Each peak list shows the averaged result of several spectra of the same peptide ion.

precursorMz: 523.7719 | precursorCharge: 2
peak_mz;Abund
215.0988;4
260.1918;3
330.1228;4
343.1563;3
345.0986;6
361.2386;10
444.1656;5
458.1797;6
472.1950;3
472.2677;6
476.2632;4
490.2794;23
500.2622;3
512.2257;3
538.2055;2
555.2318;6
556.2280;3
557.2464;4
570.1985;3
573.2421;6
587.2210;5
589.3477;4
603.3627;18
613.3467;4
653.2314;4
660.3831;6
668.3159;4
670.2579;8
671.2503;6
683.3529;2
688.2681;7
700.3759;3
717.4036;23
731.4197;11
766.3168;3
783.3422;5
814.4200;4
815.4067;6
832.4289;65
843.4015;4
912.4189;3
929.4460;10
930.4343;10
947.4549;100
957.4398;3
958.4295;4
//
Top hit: VDDNIETIK
P(correct): 99%
Molecular formula: C44H75N11O18
Backbone bonds with an ion: 7 of 8
Stretches of unproven order: I8-K9
Fragment ions:
- 215.10: b2
- 260.19: y2
- 330.12: b3
- 343.16: int DNI
- 345.10: int DDN
- 361.24: y3
- 444.17: b4
- 458.18: int DDNI
- 472.20: int DNIE
- 472.27: y4-H2O
- 490.28: y4
- 557.25: b5
- 603.36: y5
- 700.38: y6-NH3
- 717.40: y6
- 814.42: y7-H2O
- 815.41: y7-NH3
- 832.43: y7
- 929.45: y8-H2O
- 930.43: y8-NH3
- 947.45: y8

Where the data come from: Sample organism: Zea mays. The fragments were produced by CID.